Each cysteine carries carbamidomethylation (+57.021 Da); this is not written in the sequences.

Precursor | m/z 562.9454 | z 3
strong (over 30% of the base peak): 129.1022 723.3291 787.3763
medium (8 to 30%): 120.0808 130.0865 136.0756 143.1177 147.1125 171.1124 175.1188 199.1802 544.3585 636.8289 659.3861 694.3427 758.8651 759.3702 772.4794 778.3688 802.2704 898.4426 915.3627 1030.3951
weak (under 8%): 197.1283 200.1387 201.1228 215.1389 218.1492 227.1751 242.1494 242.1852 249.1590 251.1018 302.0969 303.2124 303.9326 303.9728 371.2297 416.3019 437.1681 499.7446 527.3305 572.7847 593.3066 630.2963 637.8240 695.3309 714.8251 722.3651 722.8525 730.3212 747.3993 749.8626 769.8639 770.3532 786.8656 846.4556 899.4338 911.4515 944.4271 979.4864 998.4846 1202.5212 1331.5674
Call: IGEDYISDLDQLRK and a sodium ion in place of a proton (+21.982 Da), position not fixed by the fragments (0.90)
Protein: Glycogen phosphorylase, muscle form (Pygm, Q9WUB3) | Position in protein: 508-521 | Measured neutral mass: 1685.814 Da
Annotation: y1 = 147.1125 | y2 = 303.2124 | y3 = 416.3019 | y4 = 544.3585 | y5 = 659.3861 | y6 = 772.4794 | y10++ = 636.8289 | y11++ = 694.3427 | y12++ = 758.8651 | y13++ = 787.3763 | b2 = 171.1124 | b7 = 778.3688 | b8 = 915.3627 | y1-H2O = 129.1022 | y1-NH3 = 130.0865 | y3-NH3++ = 200.1387 | y4-NH3 = 527.3305 | y8-NH3 = 979.4864 | y12-H2O++ = 749.8626 | a2 = 143.1177 | int(IS) = 201.1228 | int(QL) = 242.1494 | int(D[Cation:Na]L) = 251.1018 | int(GED) = 302.0969 | immonium Y = 136.0756 | y12++ M+1 = 759.3702

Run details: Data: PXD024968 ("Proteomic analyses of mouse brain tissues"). The sample was prepared from Mus musculus. Protease used: trypsin. Acquisition details: instrument Q Exactive HF, fragmentation HCD.